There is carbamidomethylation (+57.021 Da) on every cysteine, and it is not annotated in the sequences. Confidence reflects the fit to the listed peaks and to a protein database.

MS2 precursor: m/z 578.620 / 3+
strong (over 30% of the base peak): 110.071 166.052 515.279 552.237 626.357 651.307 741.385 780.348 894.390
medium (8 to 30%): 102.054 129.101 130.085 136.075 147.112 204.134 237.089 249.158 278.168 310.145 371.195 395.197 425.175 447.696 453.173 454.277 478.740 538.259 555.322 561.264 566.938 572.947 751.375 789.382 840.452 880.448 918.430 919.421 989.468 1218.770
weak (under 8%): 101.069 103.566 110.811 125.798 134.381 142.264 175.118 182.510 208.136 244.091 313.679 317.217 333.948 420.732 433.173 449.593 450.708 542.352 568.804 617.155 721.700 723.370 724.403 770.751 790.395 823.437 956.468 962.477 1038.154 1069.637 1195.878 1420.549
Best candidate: [Acetyl]-DGTHVVENVDATHIGK (firm, 99%)
Matched intensity: 55%
Backbone bonds with an ion: 12 of 15
Protein: Coagulation factor XIII A chain (F13A1, P00488)
Interpreted peaks: 147.112 = y1, 204.134 = y2, 317.217 = y3, 454.277 = y4, 555.322 = y5, 278.168 = y5(2+), 626.357 = y6, 313.679 = y6(2+), 741.385 = y7, 371.195 = y7(2+), 840.452 = y8, 420.732 = y8(2+), 453.173 = b4, 552.237 = b5, 651.307 = b6, 780.348 = b7, 894.390 = b8, 447.696 = b8(2+), 129.101 = y1-H2O, 130.085 = y1-NH3, 723.370 = y7-H2O, 823.437 = y8-NH3, 751.375 = y14-H2O(2+), 425.175 = a4, 572.947 = p-NH3(3+), 244.091 = EN internal, 102.054 = immonium E, 110.071 = immonium H

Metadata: Derived from Homo sapiens. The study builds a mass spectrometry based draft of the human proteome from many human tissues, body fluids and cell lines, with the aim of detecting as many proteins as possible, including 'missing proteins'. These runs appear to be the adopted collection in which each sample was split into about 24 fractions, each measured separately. Proteins were subjected to digestion with trypsin. MS2 fragmentation method: HCD.